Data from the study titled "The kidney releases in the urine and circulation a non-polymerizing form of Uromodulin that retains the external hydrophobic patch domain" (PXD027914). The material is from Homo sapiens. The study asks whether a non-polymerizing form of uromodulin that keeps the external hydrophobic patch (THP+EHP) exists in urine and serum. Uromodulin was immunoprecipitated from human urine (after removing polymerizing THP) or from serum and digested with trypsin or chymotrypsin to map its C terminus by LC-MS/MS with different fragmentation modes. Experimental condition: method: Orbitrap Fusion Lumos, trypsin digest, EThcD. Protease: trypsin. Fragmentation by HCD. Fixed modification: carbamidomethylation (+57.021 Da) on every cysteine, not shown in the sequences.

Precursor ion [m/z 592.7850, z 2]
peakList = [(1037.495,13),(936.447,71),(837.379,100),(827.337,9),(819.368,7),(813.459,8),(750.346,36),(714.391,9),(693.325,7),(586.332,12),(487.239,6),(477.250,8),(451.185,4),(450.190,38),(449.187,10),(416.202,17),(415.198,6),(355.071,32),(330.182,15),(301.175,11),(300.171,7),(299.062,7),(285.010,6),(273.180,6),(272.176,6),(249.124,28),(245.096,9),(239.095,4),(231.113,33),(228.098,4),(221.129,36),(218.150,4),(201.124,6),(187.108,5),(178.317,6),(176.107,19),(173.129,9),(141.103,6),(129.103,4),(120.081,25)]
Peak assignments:
218.150 → y2 +AK
477.250 → y4 +CV
693.325 → y6 +TD
750.346 → y7 +G
837.379 → y8 +S
936.447 → y9 +V
1037.495 → y10 +T
249.124 → b2 +FT
129.103 → y1-H2O
201.124 → y2-NH3
819.368 → y8-H2O
231.113 → b2-H2O
330.182 → b3-H2O
221.129 → a2
187.108 → VS internal
120.081 → F immonium
Ranked matches:
  FTVSGTDCVAK	99%
Molecular formula: C50H81N13O18S
Theoretical neutral mass: 1183.5543 Da
Mass error: +0.9 ppm
Matched intensity: 62%
Backbone bonds with an ion: 7 of 10
Species: Homo sapiens
Precursor neutral mass: 1183.555 Da
Cleavage: one end was not made by the enzyme
Residues the ladder does not order: T6-D7, C8-V9, A10-K11